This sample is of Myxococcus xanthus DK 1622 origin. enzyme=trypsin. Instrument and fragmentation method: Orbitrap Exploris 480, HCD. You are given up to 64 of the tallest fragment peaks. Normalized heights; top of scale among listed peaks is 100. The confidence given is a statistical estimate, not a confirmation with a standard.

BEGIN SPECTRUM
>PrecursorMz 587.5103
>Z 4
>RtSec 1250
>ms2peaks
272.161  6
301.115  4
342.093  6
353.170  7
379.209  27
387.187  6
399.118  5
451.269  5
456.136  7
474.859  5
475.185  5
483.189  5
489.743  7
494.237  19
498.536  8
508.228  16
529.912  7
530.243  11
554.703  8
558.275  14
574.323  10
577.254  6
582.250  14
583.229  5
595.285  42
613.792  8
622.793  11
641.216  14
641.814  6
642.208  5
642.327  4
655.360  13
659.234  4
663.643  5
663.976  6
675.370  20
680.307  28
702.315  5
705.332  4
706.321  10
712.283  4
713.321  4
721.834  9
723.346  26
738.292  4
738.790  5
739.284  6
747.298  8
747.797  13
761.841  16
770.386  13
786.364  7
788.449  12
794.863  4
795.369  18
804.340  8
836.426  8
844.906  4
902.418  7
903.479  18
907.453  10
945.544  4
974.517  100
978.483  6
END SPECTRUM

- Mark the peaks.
  379.209 → y3
494.237 → y4
595.285 → y5
723.346 → y6
836.426 → y7
907.453 → y8
641.814 → y11^2+
721.834 → y12^2+
795.369 → y13^2+
844.906 → y14^2+
902.418 → y15^2+
663.643 → y18^3+
659.234 → b7
705.332 → y6-H2O
706.321 → y6-NH3
353.170 → y6-H2O^2+
713.321 → y12-NH3^2+
786.364 → y13-H2O^2+
342.093 → b3-NH3
399.118 → b4-NH3
456.136 → b5-NH3
641.216 → b7-H2O
642.208 → b7-NH3
712.283 → b13-NH3^2+
747.298 → b14-H2O^2+
747.797 → b14-NH3^2+
804.340 → b15-NH3^2+
301.115 → int(DGGA)
663.976 → y18^3+ isotope

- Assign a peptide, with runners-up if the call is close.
  QDDGGADVFC[Carbamidomethyl]HHTAIQTDGFR
Reliability: very high, 99%
Next best: none in contention

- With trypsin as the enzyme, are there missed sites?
  Count: 0.